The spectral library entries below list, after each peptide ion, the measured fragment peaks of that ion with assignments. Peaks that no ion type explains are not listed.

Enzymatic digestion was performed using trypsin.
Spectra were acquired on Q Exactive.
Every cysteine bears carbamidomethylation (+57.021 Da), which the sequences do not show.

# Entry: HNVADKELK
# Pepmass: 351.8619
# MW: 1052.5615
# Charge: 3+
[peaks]
	[74.061,286] = y1^2
	[84.045,680] = immonium E-18
	[84.081,9999] = immonium K-17
	[86.097,2424] = immonium L/I
	[88.040,1194] = immonium D
	[101.108,435] = immonium K
	[102.055,502] = immonium E
	[110.072,8832] = immonium H
	[129.102,8622] = y1-18
	[130.086,2306] = y1-17
	[147.113,2223] = y1
	[252.109,4511] = b2
	[260.198,1426] = y2
	[333.167,3364] = b6^2
	[371.230,2278] = y3-18
	[373.173,386] = internal DKE
	[389.239,456] = y3
	[422.215,1600] = b4
	[444.211,377] = internal ADKE
	[537.242,813] = b5
	[703.398,539] = y6
END
Assignment confidence: almost certain, 99%

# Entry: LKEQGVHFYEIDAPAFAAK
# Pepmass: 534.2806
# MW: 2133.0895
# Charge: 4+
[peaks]
	[147.113,1075] = y1
	[157.098,411] = internal GV
	[169.097,1426] = internal AP
	[191.118,412] = internal AF-28
	[218.150,1297] = y2
	[219.113,1008] = internal AF
	[242.186,661] = b2
	[285.135,525] = internal HF
	[289.187,1337] = y3
	[290.150,1031] = internal AFA
	[293.113,466] = internal YE
	[316.166,1567] = internal PAF
	[371.228,393] = b3
	[387.203,1532] = internal APAF
	[436.256,2420] = y4
	[458.240,890] = internal PAFAA
	[507.293,3659] = y5
	[577.241,453] = internal HFYE
	[604.345,9999] = y6
	[675.384,1045] = y7
	[764.440,743] = a7
	[790.409,1002] = y8
	[792.436,2531] = b7
	[911.516,790] = a8
	[939.506,1964] = b8
	[1074.575,1235] = a9
	[1102.565,1282] = b9
	[1203.618,1029] = a10
	[1213.600,454] = b10-18
	[1231.609,6152] = b10
	[1344.694,451] = b11
	[1459.722,1809] = b12
END
Assignment confidence: almost certain, 99%

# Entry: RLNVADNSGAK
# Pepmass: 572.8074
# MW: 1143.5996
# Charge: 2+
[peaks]
	[84.081,2459] = immonium K-17
	[86.097,719] = immonium L/I
	[129.103,3625] = y1-18
	[130.086,1714] = y1-17
	[147.113,2290] = y1
	[218.150,355] = y2
	[362.202,438] = y4
	[426.720,341] = b8-18^2
	[455.310,261] = a4
	[476.244,278] = y5
	[483.306,575] = b4
	[554.340,418] = b5
	[652.343,598] = b6-17
	[662.313,317] = y7
	[669.367,2768] = b6
	[783.409,702] = b7
	[927.463,2328] = b9
	[970.510,2959] = a10
	[998.497,702] = b10
	[1144.607,9999] = p
END
Assignment confidence: almost certain, 99%